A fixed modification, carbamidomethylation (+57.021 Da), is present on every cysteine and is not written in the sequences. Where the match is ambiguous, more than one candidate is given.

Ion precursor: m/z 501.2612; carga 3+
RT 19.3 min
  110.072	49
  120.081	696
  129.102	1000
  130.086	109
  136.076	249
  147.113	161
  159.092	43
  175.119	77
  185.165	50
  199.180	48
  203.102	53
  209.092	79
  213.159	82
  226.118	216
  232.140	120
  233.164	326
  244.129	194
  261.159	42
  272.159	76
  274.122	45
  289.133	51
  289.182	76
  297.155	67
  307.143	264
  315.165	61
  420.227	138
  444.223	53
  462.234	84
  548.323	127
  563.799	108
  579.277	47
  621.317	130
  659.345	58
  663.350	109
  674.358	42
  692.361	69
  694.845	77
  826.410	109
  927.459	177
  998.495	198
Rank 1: LFDKATYDKLCK [confident, 99%]
Modified residues: only the fixed ones
Molecular formula: C68H108N16O20S
Mass error: -1.9 ppm
Bond coverage: 11 of 11
Protein match: Small ribosomal subunit protein eS25 (RPS25, P62851)
Residues: 49-60
Protein's organism: Homo sapiens
Measured neutral mass: 1500.762 Da
Order taken from the database: none
Matched peaks: y1 at 147.113, y2 at 307.143, y3 at 420.227, y4 at 548.323, y5 at 663.350, y6 at 826.410, y7 at 927.459, y8 at 998.495, y9++ at 563.799, y10++ at 621.317, y11++ at 694.845, b2 at 261.159, y1-H2O at 129.102, y1-NH3 at 130.086, y2-H2O at 289.133, b4-NH3++ at 244.129, b6-NH3 at 659.345, a2 at 233.164, internal LC at 274.122, internal DKA at 315.165, internal FDKA at 462.234, imm F at 120.081, imm Y at 136.076

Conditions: Taxon: Homo sapiens. Experimental condition: material: lung tissue; clinical group: lung squamous cell carcinoma tumor; method: label-free LC-MS/MS, Q Exactive, basic reversed-phase fractionation; fraction: bRPLC fraction 03. Fragmentation by HCD.